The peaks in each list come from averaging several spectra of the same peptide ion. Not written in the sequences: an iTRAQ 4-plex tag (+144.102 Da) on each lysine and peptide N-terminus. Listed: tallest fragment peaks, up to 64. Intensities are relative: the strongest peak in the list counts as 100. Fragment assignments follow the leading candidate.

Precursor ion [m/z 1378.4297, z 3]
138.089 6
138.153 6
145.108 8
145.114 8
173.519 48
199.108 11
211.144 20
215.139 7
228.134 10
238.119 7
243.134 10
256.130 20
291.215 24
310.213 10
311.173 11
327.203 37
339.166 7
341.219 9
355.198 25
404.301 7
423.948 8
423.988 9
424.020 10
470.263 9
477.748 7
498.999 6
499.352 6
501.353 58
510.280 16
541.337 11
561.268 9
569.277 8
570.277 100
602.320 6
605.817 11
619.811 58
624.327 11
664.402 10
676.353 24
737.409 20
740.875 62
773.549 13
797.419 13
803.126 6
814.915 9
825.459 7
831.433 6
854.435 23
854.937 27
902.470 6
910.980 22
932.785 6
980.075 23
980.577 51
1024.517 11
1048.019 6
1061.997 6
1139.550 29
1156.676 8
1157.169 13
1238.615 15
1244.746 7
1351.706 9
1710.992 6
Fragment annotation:
- 291.215: y1
- 404.301: y2
- 501.353: y3
- 773.549: y4
- 1244.746: y8
- 980.075: y14^2+
- 1157.169: y18^2+
- 510.280: b3
- 624.327: b4
- 737.409: b5
- 1024.517: b8
- 1139.550: b9
- 570.277: b9^2+
- 1238.615: b10
- 619.811: b10^2+
- 1351.706: b11
- 676.353: b11^2+
- 740.875: b12^2+
- 797.419: b13^2+
- 854.435: b14^2+
- 910.980: b15^2+
- 561.268: b9-H2O^2+
- 902.470: b15-NH3^2+
- 199.108: int. PT
- 211.144: int. IP
- 215.139: int. LE-CO
- 228.134: int. NL
- 238.119: int. PTG-H2O
- 243.134: int. LE
- 256.130: int. PTG
- 310.213: int. VPL
- 341.219: int. LNI
- 355.198: int. PTGV
- 470.263: int. LELN
- 602.320: int. PLVYE
- 145.108: cleaved tag
- 854.937: b14^2+ isotope
- 980.577: y14^2+ isotope
Interpretation: HLDNLSEADVLELNIPTGVPLVYELDENLKPIK - confident
Mods: only the fixed ones | Intensity explained: 75% | Backbone bonds with an ion: 17 of 32 | Residues whose order the peaks leave open: H1-D3, S6-A8, P16-V19, P20-L25, D26-L29

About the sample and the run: Source organism: Plasmodium falciparum. Precursor fragmentation: HCD.